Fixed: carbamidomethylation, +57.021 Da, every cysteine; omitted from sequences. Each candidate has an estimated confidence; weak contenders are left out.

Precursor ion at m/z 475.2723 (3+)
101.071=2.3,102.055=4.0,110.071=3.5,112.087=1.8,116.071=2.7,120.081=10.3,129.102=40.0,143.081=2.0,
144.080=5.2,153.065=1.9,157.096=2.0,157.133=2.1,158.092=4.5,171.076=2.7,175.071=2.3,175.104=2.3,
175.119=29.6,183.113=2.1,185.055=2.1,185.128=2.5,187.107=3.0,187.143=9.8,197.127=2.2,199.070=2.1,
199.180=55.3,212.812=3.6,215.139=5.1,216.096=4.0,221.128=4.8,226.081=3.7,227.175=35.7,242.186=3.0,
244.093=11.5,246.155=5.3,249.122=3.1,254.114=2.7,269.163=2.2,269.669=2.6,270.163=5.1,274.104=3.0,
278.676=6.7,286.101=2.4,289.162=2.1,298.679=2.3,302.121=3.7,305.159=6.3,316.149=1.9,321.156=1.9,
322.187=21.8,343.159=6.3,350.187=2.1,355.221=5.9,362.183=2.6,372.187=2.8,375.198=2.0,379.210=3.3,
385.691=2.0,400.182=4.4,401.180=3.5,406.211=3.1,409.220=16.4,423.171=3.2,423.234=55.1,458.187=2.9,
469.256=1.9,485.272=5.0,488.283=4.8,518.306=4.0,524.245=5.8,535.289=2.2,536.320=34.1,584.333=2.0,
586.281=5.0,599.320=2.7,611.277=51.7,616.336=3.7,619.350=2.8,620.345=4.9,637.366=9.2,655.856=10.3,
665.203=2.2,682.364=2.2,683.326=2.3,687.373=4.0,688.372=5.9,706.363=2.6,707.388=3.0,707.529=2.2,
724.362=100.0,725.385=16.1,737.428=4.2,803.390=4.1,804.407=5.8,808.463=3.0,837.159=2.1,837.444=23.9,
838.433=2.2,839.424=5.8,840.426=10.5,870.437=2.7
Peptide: LAERGPLAQIEAR [90%]
Modified residues: none
Monoisotopic mass: 1422.7943 Da
Mass error: +0.5 ppm
Cleavages seen: 8 of 12
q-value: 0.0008
Precursor neutral mass: 1422.795 Da
Residues whose order the peaks leave open: E3-L7
Fragment ions: {"101.071": "Imm-Q", "102.055": "Imm-E", "112.087": "Imm-R-NH3", "157.133": "a2", "158.092": "y1-NH3", "175.119": "y1", "185.128": "b2", "246.155": "y2", "375.198": "y3", "469.256": "y9-NH3^2", "488.283": "y4", "599.320": "y5-NH3", "616.336": "y5", "620.345": "y11^2", "655.856": "y12^2", "687.373": "y6", "737.428": "b7", "808.463": "b8"}
Apparently also in the isolation window: IKNEVDSTLTFR, charge 3, m/z 474.92; its peaks: b2 242.186, y2 322.187, y3 423.234, b4 485.272, y4 536.320, y5 637.366, y7 839.424

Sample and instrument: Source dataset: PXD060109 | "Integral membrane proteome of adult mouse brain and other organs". The sample is from Mus musculus. Sample conditions: genotype: wild type; material: heart; extract: integral membrane fraction (carbonate-extracted); time: adult. Protease: trypsin.